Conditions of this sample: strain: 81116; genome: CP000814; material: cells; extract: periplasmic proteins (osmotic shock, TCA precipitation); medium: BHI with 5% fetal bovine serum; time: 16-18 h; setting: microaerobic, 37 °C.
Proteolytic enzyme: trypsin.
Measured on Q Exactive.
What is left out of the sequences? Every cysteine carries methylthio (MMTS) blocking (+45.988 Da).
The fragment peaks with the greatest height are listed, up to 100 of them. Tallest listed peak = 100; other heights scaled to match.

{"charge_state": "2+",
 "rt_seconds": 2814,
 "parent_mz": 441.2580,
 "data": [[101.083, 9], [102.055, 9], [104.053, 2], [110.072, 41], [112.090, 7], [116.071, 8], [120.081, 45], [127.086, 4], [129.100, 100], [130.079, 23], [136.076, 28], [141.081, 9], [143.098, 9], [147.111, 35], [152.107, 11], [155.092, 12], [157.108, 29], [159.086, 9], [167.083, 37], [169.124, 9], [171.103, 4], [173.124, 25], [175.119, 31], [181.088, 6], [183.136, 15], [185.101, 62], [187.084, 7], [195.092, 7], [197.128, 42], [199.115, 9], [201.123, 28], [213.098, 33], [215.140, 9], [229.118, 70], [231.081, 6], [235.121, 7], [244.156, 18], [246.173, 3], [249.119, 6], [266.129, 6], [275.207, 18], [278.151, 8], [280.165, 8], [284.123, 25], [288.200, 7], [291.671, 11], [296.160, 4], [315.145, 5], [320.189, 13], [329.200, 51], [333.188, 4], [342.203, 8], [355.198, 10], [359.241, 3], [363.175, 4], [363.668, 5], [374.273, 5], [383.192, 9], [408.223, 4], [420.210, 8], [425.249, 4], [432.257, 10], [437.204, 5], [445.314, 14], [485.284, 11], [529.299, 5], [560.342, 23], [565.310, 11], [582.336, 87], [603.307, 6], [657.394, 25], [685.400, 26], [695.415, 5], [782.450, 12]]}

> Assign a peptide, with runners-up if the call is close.
[Gln->pyro-Glu]-QLPDAVKK
Confidence: high

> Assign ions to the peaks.
147.111 y1 | 275.207 y2 | 374.273 y3 | 445.314 y4 | 560.342 y5 | 657.394 y6 | 329.200 y6++ | 437.204 b4 | 197.128 a2 | 432.257 parent-H2O++

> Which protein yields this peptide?
Pyruvate:ferredoxin (Flavodoxin) oxidoreductase (GFG18_03360, A0A6C7WNV7), residues 523 to 530 (not unique: other genes encoding it, 3).